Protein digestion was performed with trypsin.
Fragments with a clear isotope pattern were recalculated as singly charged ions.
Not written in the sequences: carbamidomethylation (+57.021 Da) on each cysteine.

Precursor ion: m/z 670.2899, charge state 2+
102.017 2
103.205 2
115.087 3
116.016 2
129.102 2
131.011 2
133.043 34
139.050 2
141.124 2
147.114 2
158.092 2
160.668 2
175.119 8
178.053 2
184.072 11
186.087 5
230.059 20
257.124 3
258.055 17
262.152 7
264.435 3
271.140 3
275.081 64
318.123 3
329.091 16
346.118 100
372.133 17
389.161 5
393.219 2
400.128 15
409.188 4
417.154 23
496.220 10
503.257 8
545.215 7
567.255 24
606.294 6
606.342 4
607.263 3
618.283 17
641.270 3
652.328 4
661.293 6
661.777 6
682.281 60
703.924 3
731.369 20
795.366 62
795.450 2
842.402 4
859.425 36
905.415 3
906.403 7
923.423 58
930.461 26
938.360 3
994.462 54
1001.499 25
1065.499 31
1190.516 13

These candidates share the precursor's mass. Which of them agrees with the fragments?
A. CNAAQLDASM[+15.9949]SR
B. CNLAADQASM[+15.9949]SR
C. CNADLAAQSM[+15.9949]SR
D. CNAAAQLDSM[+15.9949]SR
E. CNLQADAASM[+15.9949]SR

Pick A, CNAAQLDASM[+15.9949]SR. Matched b and y ion counts: 14 for A, 7 for B, 8 for C, 10 for D and 7 for E.

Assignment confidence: 99%
Explained peaks: 346.118: b3, 275.081: b2, 795.366: y7, 682.281: y6, 923.423: y8, 994.462: y9, 859.425: y8-CH4SO, 133.043: a1, 1065.499: y10, 930.461: y9-CH4SO, 1001.499: y10-CH4SO, 567.255: y5, 417.154: b4, 731.369: y7-CH4SO, 618.283: y6-CH4SO, 258.055: b2-NH3, 329.091: b3-NH3, 400.128: b4-NH3, 496.220: y4, 503.257: y5-CH4SO, 175.119: y1, 545.215: b5, 906.403: y8-NH3, 262.152: y2, 661.777: precursor-NH3++, 389.161: a4, 186.087: internal NA, 409.188: y3, 271.140: internal AAQ, 641.270: b6-NH3, 257.124: internal NAA, 905.415: y8-H2O, 318.123: a3, 158.092: y1-NH3